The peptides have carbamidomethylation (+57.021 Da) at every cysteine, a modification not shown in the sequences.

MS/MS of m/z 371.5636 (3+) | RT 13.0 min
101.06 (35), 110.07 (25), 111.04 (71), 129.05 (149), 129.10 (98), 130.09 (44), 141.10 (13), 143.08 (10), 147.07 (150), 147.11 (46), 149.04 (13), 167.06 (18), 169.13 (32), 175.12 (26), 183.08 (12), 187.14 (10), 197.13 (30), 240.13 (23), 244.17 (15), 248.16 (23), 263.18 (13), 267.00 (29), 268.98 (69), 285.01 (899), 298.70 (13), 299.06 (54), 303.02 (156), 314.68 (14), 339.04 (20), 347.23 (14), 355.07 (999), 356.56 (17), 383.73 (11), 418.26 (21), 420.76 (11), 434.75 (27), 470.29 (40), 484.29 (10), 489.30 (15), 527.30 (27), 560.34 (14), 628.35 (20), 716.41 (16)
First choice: KKTHSLATVK, 0.90
Molecular formula: C49H89N15O14
Calculated mass: 1111.6713 Da
Matched intensity: 8%
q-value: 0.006
Protein match: Hexokinase HKDC1 (Hkdc1, Q91W97)
Location: 501-510
Species: Mus musculus
Precursor neutral mass: 1111.669 Da
Order taken from the database: T3-L6, T8-V9
Peaks accounted for: imm. H at 110.07; b2^2 at 129.10; y1-NH3 at 130.09; y1 at 147.11; y3 at 347.23; b7^2 at 383.73; y4 at 418.26

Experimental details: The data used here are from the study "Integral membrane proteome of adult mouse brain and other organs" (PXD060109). organism=Mus musculus. Label-free quantitative proteomics of integral membrane fractions from brain and other organs of adult wild-type mice, used to compare the abundance of calcium transport systems (PMCA, NCX, SERCA) across tissues. There is one run per tissue. The sample: genotype: wild type; material: spleen; extract: integral membrane fraction (carbonate-extracted); time: adult. Proteolysis: trypsin.